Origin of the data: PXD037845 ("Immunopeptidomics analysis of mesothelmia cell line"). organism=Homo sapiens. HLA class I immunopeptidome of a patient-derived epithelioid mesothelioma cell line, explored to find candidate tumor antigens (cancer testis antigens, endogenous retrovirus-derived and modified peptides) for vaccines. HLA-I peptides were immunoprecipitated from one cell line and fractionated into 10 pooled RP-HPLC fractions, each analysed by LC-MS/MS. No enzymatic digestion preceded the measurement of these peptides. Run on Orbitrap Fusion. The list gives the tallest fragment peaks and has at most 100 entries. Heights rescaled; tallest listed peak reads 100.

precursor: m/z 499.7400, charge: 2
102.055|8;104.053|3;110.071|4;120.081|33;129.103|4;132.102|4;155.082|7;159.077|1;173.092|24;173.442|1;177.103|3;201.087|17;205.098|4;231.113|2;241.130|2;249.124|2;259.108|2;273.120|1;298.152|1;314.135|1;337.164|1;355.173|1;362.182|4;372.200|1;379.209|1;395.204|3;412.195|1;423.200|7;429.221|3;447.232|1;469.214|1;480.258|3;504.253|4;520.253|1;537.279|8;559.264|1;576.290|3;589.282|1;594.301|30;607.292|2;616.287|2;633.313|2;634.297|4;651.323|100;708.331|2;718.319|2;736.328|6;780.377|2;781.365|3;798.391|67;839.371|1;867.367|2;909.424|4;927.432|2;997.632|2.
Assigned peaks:
379.209,y3
480.258,y4
537.279,y5
594.301,y6
651.323,y7
798.391,y8
927.432,y9
201.087,b2
205.098,y2-H2O
362.182,y3-NH3
520.253,y5-NH3
576.290,y6-H2O
633.313,y7-H2O
634.297,y7-NH3
780.377,y8-H2O
781.365,y8-NH3
909.424,y9-H2O
173.092,a2
159.077,int GT
273.120,int GGGT
372.200,int GGTR
102.055,imm E
120.081,imm F
Peptide call: AEFGGGTRGF
How sure: 99%
Modified residues: none; Chemical formula: C44H63N13O14; Precursor error: +3.7 ppm; Share of listed intensity explained: 80%; Bond coverage: 7 of 9; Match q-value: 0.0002